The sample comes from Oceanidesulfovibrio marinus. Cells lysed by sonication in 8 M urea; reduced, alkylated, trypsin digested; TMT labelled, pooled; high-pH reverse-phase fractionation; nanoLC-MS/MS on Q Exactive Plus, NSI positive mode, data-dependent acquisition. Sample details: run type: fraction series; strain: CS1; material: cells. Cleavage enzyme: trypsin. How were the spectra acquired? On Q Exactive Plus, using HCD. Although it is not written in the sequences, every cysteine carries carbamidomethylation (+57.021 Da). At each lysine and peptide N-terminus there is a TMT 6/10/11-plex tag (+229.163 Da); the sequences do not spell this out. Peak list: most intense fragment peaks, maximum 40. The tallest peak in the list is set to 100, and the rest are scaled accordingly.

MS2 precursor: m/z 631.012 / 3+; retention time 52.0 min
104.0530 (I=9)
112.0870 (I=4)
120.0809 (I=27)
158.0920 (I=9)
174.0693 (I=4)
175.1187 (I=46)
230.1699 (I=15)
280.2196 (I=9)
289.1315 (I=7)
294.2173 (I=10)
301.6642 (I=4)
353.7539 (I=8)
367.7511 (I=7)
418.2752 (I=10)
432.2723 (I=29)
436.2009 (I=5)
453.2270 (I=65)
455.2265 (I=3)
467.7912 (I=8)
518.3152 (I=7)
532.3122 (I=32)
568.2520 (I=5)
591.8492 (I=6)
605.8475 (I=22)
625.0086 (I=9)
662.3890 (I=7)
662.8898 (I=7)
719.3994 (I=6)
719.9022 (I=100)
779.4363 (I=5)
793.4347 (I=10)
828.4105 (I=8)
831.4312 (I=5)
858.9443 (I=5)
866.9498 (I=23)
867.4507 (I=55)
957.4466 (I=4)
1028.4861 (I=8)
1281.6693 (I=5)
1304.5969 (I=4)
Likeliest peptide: KFEAEFLDFMR (high, 99%)
Elemental formula: C83[13C]8H137N17[15N]2O22S; Calculated monoisotopic mass: 1890.0115 Da; Cleavages seen: 10 of 10; Protein match: ATP synthase subunit alpha (atpA, A0A6P1ZNI9); Species: Oceanidesulfovibrio marinus
Fragment matches: 104.0530 imm M, 112.0870 imm R-NH3, 120.0809 imm F, 158.0920 y1-NH3, 175.1187 y1, 230.1699 tag ion, 289.1315 y2-NH3, 294.2173 b1++, 367.7511 b2++, 432.2723 b3++, 436.2009 y3-NH3, 453.2270 y3, 467.7912 b4++, 532.3122 b5++, 568.2520 y4, 605.8475 b6++, 625.0086 parent-H2O+++, 662.3890 b7++, 662.8898 b7++ isotope, 719.9022 b8++, 793.4347 b9++, 828.4105 y6, 957.4466 y7, 1028.4861 y8, 1304.5969 y10